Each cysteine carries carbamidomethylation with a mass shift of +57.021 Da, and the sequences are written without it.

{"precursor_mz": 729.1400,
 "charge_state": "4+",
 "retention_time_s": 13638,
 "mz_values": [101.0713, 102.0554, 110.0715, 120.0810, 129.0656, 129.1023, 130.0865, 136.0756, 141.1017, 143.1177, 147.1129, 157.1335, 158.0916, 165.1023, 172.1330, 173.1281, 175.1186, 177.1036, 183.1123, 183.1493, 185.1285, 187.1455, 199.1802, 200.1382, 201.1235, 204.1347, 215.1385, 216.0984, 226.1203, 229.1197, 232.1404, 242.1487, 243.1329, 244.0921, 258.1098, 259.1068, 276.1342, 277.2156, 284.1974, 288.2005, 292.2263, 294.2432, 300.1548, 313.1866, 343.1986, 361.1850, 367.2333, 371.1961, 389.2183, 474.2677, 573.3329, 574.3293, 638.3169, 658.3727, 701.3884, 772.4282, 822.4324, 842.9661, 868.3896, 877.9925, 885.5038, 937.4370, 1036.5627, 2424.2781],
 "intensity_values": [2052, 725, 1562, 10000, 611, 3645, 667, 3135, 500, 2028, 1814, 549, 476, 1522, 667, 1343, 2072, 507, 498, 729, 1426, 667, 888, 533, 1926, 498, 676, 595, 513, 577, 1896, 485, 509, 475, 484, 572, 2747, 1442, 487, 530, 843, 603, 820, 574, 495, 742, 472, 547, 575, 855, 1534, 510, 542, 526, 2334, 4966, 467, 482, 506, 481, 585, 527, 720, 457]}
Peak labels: 175.1186 (y(1)); 232.1404 (y(2)); 361.1850 (y(3)); 474.2677 (y(4)); 573.3329 (y(5)); 701.3884 (y(6)); 772.4282 (y(7)); 885.5038 (y(8)); 276.1342 (b(2)); 389.2183 (b(3)); 158.0916 (y(1)-NH3); 229.1197 (y(4)-NH3²⁺); 259.1068 (b(2)-NH3); 157.1335 (internal LA-CO); 185.1285 (internal LA); 215.1385 (internal LE-CO); 216.0984 (internal QS); 242.1487 (internal QL); 243.1329 (internal LE); 258.1098 (internal EQ); 284.1974 (internal LAV); 300.1548 (internal AVE); 313.1866 (internal QLA); 101.0713 (Q immonium); 102.0554 (E immonium); 120.0810 (F immonium)
Assignment: FQLAVEALEQEKQGLQSQIAQVLEGR isolated at M+1, 0.20 or FQLAVEALEQEKQGLQ[Deamidated]SQIAQVLEGR, 0.20 or FQLAVEALEQEKQ[Deamidated]GLQSQIAQVLEGR, 0.15 or FQLAVEALEQ[Deamidated]EKQGLQSQIAQVLEGR, 0.15

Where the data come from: Sample from Homo sapiens. Experimental condition: strain: HUVEC (primary human umbilical vein endothelial cells); material: endothelial cells; treatment: interleukin 1-beta; extract: nuclear protein fraction; method: label-free DDA, Q Exactive. Protease: trypsin. Frag. method: HCD.